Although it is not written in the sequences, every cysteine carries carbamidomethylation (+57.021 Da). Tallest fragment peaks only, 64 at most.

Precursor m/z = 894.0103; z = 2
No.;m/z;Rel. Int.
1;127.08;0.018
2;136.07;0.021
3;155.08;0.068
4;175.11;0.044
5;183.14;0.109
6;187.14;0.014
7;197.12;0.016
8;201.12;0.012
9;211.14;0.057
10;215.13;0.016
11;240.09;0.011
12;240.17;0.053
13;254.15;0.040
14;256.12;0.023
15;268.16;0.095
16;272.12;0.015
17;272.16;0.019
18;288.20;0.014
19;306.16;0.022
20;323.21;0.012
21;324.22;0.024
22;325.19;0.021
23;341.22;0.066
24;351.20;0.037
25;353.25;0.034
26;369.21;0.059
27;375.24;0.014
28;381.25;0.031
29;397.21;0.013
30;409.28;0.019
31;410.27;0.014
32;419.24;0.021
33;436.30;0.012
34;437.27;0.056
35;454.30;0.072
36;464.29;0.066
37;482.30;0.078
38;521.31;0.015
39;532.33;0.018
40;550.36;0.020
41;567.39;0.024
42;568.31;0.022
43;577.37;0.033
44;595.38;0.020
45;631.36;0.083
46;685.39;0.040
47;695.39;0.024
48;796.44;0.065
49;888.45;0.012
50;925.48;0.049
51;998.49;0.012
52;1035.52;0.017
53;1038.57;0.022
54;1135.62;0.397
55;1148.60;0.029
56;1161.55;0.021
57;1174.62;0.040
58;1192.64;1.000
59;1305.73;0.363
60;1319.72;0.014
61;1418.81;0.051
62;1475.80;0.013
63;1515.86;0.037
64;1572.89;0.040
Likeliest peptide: LTGPILGPLETYLLMR
Posterior probability: 99%
Elemental formula: C83H139N19O22S; Explained intensity: 70%; Backbone bonds with an ion: 13 of 15; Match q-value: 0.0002; From protein: Cystathionine gamma-synthase (metB3, A0ABY3ZDI7); Position in protein: 251-266; Taxon: Streptomyces rimosus; Precursor neutral mass: 1786.006 Da; Order not fixed by the main ion series: L1-T2, M15-R16
Peak labels: y(10)+ 1192.64, y(9)+ 1135.62, y(11)+ 1305.73, b(5)+ 482.30, a(5)+ 454.30, a(4)+ 341.22, b(5)-H2O+ 464.29, y(6)+ 796.44, b(4)+ 369.21, y(12)+ 1418.81, y(7)+ 925.48, y(10)-H2O+ 1174.62, y(14)+ 1572.89, b(4)-H2O+ 351.20, y(13)+ 1515.86, b(6)-H2O+ 577.37, int(GPIL) 381.25, a(6)+ 567.39, y(5)+ 695.39, y(9)++ 568.31, y(2)+ 306.16, y(8)+ 1038.57, y(3)+ 419.24, b(6)+ 595.38, y(4)+ 532.33

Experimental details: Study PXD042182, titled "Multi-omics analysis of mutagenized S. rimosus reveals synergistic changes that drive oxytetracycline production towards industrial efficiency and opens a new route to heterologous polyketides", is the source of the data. Species sampled: Streptomyces rimosus subsp. rimosus. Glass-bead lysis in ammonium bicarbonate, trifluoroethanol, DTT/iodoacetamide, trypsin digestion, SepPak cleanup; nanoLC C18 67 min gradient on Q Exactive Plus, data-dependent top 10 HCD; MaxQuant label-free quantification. Recorded for this sample: material: cells. Enzymatic digestion was performed using trypsin. Multiply charged fragments may be listed at their singly charged m/z, since the data were charge-deconvoluted.